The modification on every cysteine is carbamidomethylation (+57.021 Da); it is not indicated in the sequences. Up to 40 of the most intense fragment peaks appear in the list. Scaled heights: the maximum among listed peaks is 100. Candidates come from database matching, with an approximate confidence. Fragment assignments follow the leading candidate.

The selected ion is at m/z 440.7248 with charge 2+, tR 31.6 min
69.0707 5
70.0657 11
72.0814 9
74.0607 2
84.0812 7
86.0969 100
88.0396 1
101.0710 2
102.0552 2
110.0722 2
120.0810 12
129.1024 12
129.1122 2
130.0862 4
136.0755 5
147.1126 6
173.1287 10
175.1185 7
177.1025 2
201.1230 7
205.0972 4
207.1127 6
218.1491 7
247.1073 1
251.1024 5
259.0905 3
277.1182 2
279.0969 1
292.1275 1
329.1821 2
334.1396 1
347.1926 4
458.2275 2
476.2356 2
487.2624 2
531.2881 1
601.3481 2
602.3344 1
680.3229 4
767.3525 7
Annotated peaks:
- immonium K-17, 84.08
- immonium L/I, 86.10
- immonium Q, 101.07
- immonium E, 102.06
- immonium F, 120.08
- y1-18, 129.10
- y1-17, 130.09
- y1, 147.11
- a2, 173.13
- b2, 201.12
- int(EF), 277.12
- b3, 329.18
- b4, 458.23
- y5, 680.32
- y6, 767.35
Likeliest peptide: LSQEFEK
Confidence in the match: good
Runners-up: ISEEFQK [speculative]
Another sequence also explains some of the peaks.
Chemical formula: C39H61N9O14
Mass error: +1.4 ppm
Backbone bonds with an ion: 5 of 6
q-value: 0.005

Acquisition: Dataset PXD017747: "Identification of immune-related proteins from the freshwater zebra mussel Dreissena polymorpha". Species: Dreissena polymorpha. Digestion: trypsin. Run on Q Exactive HF.